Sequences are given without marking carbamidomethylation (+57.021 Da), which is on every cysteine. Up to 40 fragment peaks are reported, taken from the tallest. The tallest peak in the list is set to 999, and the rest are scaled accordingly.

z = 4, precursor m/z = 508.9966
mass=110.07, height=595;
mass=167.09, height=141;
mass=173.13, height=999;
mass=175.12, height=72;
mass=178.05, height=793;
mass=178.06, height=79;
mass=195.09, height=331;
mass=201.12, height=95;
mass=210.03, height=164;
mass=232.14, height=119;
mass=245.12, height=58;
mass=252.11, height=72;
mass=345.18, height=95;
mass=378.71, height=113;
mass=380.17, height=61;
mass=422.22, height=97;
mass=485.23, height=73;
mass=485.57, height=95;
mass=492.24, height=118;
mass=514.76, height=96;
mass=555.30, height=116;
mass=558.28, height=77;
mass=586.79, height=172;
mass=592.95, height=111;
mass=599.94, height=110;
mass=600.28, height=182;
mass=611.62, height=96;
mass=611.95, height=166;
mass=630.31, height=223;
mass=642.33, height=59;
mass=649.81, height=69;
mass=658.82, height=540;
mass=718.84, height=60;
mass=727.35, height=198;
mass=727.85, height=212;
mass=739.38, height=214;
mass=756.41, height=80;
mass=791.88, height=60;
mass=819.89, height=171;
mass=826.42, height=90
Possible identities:
* SLGHGQHGSGSGQSPSPSRGR - 99%
Modified residues: none; Share of listed intensity explained: 76%; From protein: Hornerin (HRNR, Q86YZ3); Protein's organism: Homo sapiens; Peptide ends: one end was not made by the enzyme; Order not shown by the fragments: S1-L2, G3-H4, G5-Q6, G12-Q13, P15-R19
Identified fragments: 175.12 is y1, 232.14 is y2, 756.41 is y7, 378.71 is y7++, 422.22 is y8++, 514.76 is y10++, 558.28 is y11++, 586.79 is y12++, 630.31 is y13++, 658.82 is y14++, 727.35 is y15++, 485.23 is y15+++, 819.89 is y17++, 611.62 is y19+++, 201.12 is b2, 555.30 is y5-NH3, 642.33 is y6-NH3, 739.38 is y7-NH3, 826.42 is y8-NH3, 649.81 is y14-H2O++, 718.84 is y15-NH3++, 173.13 is a2, 167.09 is int(GH-CO), 195.09 is int(GH), 252.11 is int(GHG), 380.17 is int(GHGQ), 110.07 is H immonium, 485.57 is y15+++ isotope, 611.95 is y19+++ isotope, 727.85 is y15++ isotope

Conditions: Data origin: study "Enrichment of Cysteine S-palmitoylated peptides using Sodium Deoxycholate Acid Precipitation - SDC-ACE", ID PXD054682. Species listed for the study: Acyrthosiphon pisum and Mus musculus. Sample conditions: material: tissue membrane protein fraction (pooled TMT mix of six tissues); tmt channels: kidney, heart, brain, liver, brown adipose tissue, white adipose tissue (2 replicates each), tissue mixture; extract: SDC-ACE enriched de-palmitoylated peptides; method: TMTpro labelling, high pH RP fractionation, Orbitrap Exploris 480, HCD; fraction: high pH fraction 01. The digest was prepared with trypsin. The fragments were produced by HCD.